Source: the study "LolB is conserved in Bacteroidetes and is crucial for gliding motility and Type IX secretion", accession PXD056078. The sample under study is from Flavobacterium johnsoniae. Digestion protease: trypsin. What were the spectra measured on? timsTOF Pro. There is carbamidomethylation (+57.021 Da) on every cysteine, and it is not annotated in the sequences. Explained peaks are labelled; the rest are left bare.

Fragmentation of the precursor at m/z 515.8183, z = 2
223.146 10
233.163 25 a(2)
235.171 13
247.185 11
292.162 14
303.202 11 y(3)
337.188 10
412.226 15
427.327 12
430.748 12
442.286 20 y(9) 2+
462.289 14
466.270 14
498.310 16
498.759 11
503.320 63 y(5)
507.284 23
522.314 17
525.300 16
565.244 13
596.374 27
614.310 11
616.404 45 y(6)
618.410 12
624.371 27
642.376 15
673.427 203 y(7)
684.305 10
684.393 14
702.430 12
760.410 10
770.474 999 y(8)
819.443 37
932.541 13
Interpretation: FLPGISIGVK
Confidence: very high, 99%
Precursor mass error: -0.2 ppm
Explained intensity: 77%
Bond coverage: 6 of 9
Protein's organism: Flavobacterium johnsoniae